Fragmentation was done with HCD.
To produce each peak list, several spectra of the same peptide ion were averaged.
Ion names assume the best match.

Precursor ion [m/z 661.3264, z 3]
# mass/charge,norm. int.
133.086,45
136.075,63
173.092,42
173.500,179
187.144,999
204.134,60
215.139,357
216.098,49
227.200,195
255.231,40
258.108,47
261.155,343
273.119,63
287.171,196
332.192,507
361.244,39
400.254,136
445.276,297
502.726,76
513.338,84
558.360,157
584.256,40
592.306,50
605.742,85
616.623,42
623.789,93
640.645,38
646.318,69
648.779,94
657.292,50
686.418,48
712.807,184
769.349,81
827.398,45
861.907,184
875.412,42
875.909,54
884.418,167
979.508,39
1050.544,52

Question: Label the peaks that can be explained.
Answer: 261.155 [y2], 332.192 [y3], 445.276 [y4], 558.360 [y5], 686.418 [y6], 827.398 [y13++], 884.418 [y14++], 215.139 [b2], 502.726 [b8++], 584.256 [b9++], 648.779 [b10++], 712.807 [b11++], 769.349 [b12++], 875.909 [y14-NH3++], 187.144 [a2], 258.108 [int. QE], 136.075 [immonium Y]

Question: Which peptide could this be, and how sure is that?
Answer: TLNDM(+15.99)RQEYEQLIAKN
Match probability: 99%

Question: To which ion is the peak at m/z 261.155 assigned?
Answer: Assignment for m/z 261.155: y2, i.e. the last 2 residues (KN), charge 1+.

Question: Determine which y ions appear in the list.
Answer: y2, y3, y4, y5, y6, y13 and y14.

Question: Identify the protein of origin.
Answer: Keratin, type I cytoskeletal 9 (KRT9, P35527), residues 322 to 337.